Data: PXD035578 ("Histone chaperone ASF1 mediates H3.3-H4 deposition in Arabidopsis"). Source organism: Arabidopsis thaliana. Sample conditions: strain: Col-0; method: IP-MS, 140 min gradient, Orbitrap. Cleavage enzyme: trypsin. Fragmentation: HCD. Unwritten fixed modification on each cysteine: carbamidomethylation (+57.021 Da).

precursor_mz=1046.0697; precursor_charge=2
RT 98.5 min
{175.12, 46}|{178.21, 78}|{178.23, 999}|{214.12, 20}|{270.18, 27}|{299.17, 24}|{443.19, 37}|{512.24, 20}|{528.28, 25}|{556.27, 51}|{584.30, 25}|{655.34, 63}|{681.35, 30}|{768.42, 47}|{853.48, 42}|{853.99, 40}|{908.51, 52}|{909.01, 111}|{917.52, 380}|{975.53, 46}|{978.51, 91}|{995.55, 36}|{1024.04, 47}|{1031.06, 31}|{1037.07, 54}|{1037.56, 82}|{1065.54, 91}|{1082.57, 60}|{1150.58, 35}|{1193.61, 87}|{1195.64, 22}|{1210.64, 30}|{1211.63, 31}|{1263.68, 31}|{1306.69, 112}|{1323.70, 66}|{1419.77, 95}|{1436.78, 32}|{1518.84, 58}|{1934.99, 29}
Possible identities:
* AADQGLVILQSPTVGYFRR - 0.99
Formula: C94H151N27O27
Mass error: -1.2 ppm
Explained intensity: 55%
Bond coverage: 10 of 18
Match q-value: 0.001
Precursor neutral mass: 2090.125 Da
Order not shown by the fragments: A1-D3, P12-R18
Matched peaks:
{175.12, 46} [y1]|{178.21, 78} [?]|{178.23, 999} [?]|{214.12, 20} [?]|{270.18, 27} [GLV internal]|{299.17, 24} [QGL internal]|{443.19, 37} [b5]|{512.24, 20} [?]|{528.28, 25} [?]|{556.27, 51} [b6]|{584.30, 25} [?]|{655.34, 63} [b7]|{681.35, 30} [y5-NH3]|{768.42, 47} [b8]|{853.48, 42} [y15++]|{853.99, 40} [?]|{908.51, 52} [y16-H2O++]|{909.01, 111} [y16-NH3++]|{917.52, 380} [y16++]|{975.53, 46} [?]|{978.51, 91} [y8-NH3]|{995.55, 36} [y8]|{1024.04, 47} [?]|{1031.06, 31} [?]|{1037.07, 54} [prec-H2O++]|{1037.56, 82} [prec-NH3++]|{1065.54, 91} [y9-NH3]|{1082.57, 60} [y9]|{1150.58, 35} [?]|{1193.61, 87} [y10-NH3]|{1195.64, 22} [?]|{1210.64, 30} [y10]|{1211.63, 31} [?]|{1263.68, 31} [?]|{1306.69, 112} [y11-NH3]|{1323.70, 66} [y11]|{1419.77, 95} [y12-NH3]|{1436.78, 32} [y12]|{1518.84, 58} [y13-NH3]|{1934.99, 29} [?]